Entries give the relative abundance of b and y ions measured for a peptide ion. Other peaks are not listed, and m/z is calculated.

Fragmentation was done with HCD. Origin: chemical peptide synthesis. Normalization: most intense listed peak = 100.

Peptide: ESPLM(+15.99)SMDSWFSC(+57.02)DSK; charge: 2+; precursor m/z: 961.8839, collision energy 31
mz=147.11 height=6 id=y(1)
mz=217.08 height=2 id=b(2)
mz=234.14 height=20 id=y(2)
mz=314.13 height=2 id=b(3)
mz=349.17 height=12 id=y(3)
mz=427.22 height=13 id=b(4)
mz=509.20 height=15 id=y(4)
mz=596.23 height=38 id=y(5)
mz=743.30 height=33 id=y(6)
mz=748.78 height=3 id=y(12)²⁺
mz=805.32 height=3 id=y(13)²⁺
mz=853.85 height=100 id=y(14)²⁺
mz=897.36 height=5 id=y(15)²⁺
mz=929.38 height=14 id=y(7)
mz=1016.41 height=22 id=y(8)
mz=1131.44 height=27 id=y(9)
mz=1262.48 height=9 id=y(10)
mz=1349.51 height=25 id=y(11)
mz=1496.55 height=21 id=y(12)
mz=1609.63 height=2 id=y(13)

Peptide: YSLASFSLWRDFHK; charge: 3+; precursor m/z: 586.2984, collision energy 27
mz=147.11 height=9 id=y(1)
mz=251.10 height=39 id=b(2)
mz=284.17 height=4 id=y(2)
mz=431.24 height=8 id=y(3)
mz=544.79 height=6 id=y(8)²⁺
mz=618.32 height=14 id=y(9)²⁺
mz=661.84 height=51 id=y(10)²⁺
mz=697.35 height=87 id=y(11)²⁺
mz=753.90 height=100 id=y(12)²⁺
mz=797.41 height=88 id=y(13)²⁺
mz=888.45 height=7 id=y(6)

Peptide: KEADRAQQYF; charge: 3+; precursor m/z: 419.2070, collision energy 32
mz=166.09 height=100 id=y(1)
mz=258.14 height=5 id=b(2)
mz=329.15 height=7 id=y(2)
mz=336.18 height=16 id=b(6)²⁺
mz=400.21 height=43 id=b(7)²⁺
mz=464.24 height=31 id=b(8)²⁺
mz=927.46 height=18 id=b(8)

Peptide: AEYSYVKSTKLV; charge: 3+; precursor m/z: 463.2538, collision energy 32
mz=118.09 height=24 id=y(1)
mz=201.09 height=100 id=b(2)
mz=231.17 height=70 id=y(2)
mz=338.22 height=6 id=y(6)²⁺
mz=359.27 height=12 id=y(3)
mz=387.76 height=8 id=y(7)²⁺
mz=460.31 height=7 id=y(4)
mz=469.29 height=23 id=y(8)²⁺
mz=512.81 height=48 id=y(9)²⁺
mz=547.34 height=26 id=y(5)
mz=594.34 height=52 id=y(10)²⁺
mz=658.86 height=8 id=y(11)²⁺
mz=675.44 height=75 id=y(6)
mz=774.51 height=41 id=y(7)
mz=937.57 height=28 id=y(8)
mz=1024.60 height=28 id=y(9)

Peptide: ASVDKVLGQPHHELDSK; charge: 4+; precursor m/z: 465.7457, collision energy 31
mz=147.11 height=38 id=y(1)
mz=159.08 height=38 id=b(2)
mz=175.09 height=4 id=y(3)²⁺
mz=234.14 height=100 id=y(2)
mz=258.14 height=7 id=b(3)
mz=349.17 height=4 id=y(3)
mz=357.21 height=4 id=b(7)²⁺
mz=364.68 height=5 id=y(6)²⁺
mz=373.17 height=7 id=b(4)
mz=433.21 height=11 id=y(7)²⁺
mz=462.26 height=16 id=y(4)
mz=481.74 height=41 id=y(8)²⁺
mz=496.60 height=18 id=y(13)³⁺
mz=534.95 height=28 id=y(14)³⁺
mz=567.97 height=33 id=y(15)³⁺
mz=574.28 height=40 id=y(10)²⁺
mz=591.30 height=21 id=y(5)
mz=596.98 height=58 id=y(16)³⁺
mz=600.34 height=22 id=b(6)
mz=630.82 height=50 id=y(11)²⁺
mz=680.35 height=31 id=y(12)²⁺
mz=728.36 height=14 id=y(6)
mz=744.40 height=12 id=y(13)²⁺
mz=801.92 height=14 id=y(14)²⁺
mz=865.42 height=5 id=y(7)
mz=962.47 height=10 id=y(8)

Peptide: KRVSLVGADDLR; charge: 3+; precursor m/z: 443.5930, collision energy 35
mz=175.12 height=18 id=y(1)
mz=192.64 height=1 id=b(3)²⁺
mz=236.16 height=2 id=b(4)²⁺
mz=259.63 height=1 id=y(4)²⁺
mz=285.20 height=3 id=b(2)
mz=288.20 height=100 id=y(2)
mz=292.70 height=8 id=b(5)²⁺
mz=295.15 height=2 id=y(5)²⁺
mz=342.23 height=2 id=b(6)²⁺
mz=370.74 height=1 id=b(7)²⁺
mz=373.20 height=1 id=y(7)²⁺
mz=384.27 height=3 id=b(3)
mz=403.23 height=19 id=y(3)
mz=406.26 height=1 id=b(8)²⁺
mz=463.77 height=1 id=b(9)²⁺
mz=471.30 height=10 id=b(4)
mz=518.26 height=24 id=y(4)
mz=584.39 height=39 id=b(5)
mz=589.29 height=12 id=y(5)
mz=600.84 height=1 id=y(11)²⁺
mz=646.32 height=93 id=y(6)
mz=683.46 height=6 id=b(6)
mz=740.48 height=5 id=b(7)
mz=745.38 height=9 id=y(7)
mz=858.47 height=1 id=y(8)

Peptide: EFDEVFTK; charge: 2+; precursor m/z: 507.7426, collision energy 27
mz=147.11 height=28 id=y(1)
mz=248.16 height=53 id=y(2)
mz=277.12 height=6 id=b(2)
mz=369.69 height=4 id=y(6)²⁺
mz=392.15 height=2 id=b(3)
mz=395.23 height=90 id=y(3)
mz=443.22 height=5 id=y(7)²⁺
mz=494.30 height=89 id=y(4)
mz=521.19 height=1 id=b(4)
mz=620.26 height=1 id=b(5)
mz=623.34 height=34 id=y(5)
mz=738.37 height=100 id=y(6)
mz=868.37 height=1 id=b(7)
mz=885.44 height=9 id=y(7)

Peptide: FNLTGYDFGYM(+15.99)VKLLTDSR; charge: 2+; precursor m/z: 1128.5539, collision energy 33
mz=175.12 height=7 id=y(1)
mz=262.12 height=84 id=b(2)
mz=262.15 height=100 id=y(2)
mz=375.20 height=19 id=b(3)
mz=377.18 height=8 id=y(3)
mz=476.25 height=10 id=b(4)
mz=478.23 height=26 id=y(4)
mz=533.27 height=5 id=b(5)
mz=591.31 height=34 id=y(5)
mz=696.34 height=2 id=b(6)
mz=704.39 height=34 id=y(6)
mz=723.38 height=8 id=y(12)²⁺
mz=780.89 height=6 id=y(13)²⁺
mz=811.36 height=6 id=b(7)
mz=832.49 height=26 id=y(7)
mz=862.42 height=5 id=y(14)²⁺
mz=890.93 height=5 id=y(15)²⁺
mz=931.56 height=15 id=y(8)
mz=941.46 height=12 id=y(16)²⁺
mz=997.98 height=7 id=b(17)²⁺
mz=998.00 height=7 id=y(17)²⁺
mz=1055.02 height=2 id=y(18)²⁺
mz=1078.59 height=8 id=y(9)
mz=1241.66 height=2 id=y(10)
mz=1298.68 height=11 id=y(11)
mz=1445.75 height=11 id=y(12)
mz=1560.77 height=8 id=y(13)
mz=1780.86 height=2 id=y(15)